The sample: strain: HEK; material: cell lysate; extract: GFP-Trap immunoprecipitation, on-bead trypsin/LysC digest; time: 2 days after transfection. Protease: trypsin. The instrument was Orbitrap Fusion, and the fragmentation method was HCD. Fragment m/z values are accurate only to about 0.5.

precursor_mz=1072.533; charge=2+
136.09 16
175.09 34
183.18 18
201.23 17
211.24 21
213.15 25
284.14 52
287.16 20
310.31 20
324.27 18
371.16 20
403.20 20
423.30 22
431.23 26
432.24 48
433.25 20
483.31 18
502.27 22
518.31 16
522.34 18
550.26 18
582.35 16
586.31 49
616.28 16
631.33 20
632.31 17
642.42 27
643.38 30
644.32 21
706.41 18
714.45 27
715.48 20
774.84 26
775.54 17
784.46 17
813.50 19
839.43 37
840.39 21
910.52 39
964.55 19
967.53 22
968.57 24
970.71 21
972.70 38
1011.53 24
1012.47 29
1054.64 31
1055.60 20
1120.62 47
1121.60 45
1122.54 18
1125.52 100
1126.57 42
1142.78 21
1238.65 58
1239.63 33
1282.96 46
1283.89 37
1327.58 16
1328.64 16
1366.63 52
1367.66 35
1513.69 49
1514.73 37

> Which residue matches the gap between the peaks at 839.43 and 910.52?
Taking the difference yields 71.09, in agreement with alanine (A), residue mass 71.04.

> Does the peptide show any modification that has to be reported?
No, none to report.

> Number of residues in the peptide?
19 amino acid residues.

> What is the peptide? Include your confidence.
  ISPDAFFQINTAGAEMLYR [99%]

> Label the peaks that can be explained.
136.09 imm Y
175.09 y1
183.18 b2-H2O
201.23 b2
582.35 y4
631.33 b6
839.43 y7
840.39 y7 iso1
910.52 y8
972.70 y17^2
1011.53 y9
1125.52 y10
1126.57 y10 iso1
1238.65 y11
1239.63 y11 iso1
1366.63 y12
1367.66 y12 iso1
1513.69 y13
1514.73 y13 iso1

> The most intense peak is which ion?
m/z 1125.52 = y10; the last 10 residues (NTAGAEMLYR), charge 1+.

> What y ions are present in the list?
y1, y4, y7, y8, y9, y10, y11, y12, y13 and y17.